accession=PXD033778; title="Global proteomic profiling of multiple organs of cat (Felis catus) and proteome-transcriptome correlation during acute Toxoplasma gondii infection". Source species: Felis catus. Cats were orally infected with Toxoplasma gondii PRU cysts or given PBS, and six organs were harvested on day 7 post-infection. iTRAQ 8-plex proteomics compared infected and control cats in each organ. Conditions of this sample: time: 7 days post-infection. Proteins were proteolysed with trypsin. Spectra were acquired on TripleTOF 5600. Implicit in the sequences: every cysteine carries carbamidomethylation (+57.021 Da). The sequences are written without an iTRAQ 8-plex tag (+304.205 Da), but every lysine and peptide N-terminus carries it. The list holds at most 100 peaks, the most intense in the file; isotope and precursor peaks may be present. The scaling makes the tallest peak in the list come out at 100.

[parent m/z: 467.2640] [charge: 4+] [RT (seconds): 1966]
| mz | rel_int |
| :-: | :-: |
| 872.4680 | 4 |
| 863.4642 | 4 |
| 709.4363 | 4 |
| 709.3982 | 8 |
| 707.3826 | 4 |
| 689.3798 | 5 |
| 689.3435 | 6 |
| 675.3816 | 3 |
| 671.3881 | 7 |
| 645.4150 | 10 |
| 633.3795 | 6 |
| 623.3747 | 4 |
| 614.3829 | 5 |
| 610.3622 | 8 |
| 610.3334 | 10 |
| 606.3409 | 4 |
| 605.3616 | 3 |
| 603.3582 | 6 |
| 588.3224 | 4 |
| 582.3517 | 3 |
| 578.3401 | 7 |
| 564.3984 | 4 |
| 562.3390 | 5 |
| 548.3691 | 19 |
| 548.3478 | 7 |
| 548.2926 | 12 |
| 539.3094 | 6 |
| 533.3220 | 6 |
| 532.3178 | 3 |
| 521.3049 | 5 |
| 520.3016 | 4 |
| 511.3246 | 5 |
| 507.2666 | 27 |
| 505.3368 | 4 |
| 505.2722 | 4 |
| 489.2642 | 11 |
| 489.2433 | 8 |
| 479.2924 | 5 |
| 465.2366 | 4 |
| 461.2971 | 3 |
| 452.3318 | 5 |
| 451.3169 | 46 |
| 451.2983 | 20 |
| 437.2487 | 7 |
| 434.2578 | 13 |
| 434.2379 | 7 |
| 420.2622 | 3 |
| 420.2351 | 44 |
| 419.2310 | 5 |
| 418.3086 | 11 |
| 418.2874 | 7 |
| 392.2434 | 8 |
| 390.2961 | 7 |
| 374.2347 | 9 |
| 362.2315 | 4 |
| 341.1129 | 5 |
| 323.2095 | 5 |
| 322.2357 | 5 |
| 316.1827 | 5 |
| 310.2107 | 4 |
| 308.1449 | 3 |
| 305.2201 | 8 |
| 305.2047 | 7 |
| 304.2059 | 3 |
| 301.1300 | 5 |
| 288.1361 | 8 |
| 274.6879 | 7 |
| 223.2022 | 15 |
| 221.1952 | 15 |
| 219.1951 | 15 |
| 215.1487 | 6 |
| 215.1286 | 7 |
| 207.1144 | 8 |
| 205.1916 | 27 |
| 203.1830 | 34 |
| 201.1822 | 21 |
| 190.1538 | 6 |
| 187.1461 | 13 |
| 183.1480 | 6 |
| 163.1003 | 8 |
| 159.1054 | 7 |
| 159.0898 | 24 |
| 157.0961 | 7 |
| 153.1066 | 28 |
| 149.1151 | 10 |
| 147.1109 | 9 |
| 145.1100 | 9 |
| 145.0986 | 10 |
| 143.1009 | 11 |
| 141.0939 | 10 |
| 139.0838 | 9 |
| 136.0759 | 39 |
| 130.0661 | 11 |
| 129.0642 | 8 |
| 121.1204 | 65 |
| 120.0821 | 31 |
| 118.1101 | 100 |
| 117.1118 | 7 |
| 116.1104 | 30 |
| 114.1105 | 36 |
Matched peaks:
114.1105	tag reporter
116.1104	tag reporter
117.1118	tag reporter
118.1101	tag reporter
121.1204	tag reporter
159.0898	Imm-W
274.6879	y2++
316.1827	internal TLT
323.2095	y3++
392.2434	a1
420.2351	b1
451.3169	y1
489.2642	b2-H2O
507.2666	b2
548.3691	y2
578.3401	a3
588.3224	b3-H2O
606.3409	b3
645.4150	y3
671.3881	y9-H2O++
689.3798	b4-H2O
707.3826	b4
ID: DSVTLTWNPPK
Match confidence: firm, 99%
Competing matches: -
Calculated monoisotopic mass: 1865.0508 Da
Error: -12.8 ppm
Bonds covered: 7 of 10
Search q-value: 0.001
Residues whose order the peaks leave open: L5-N8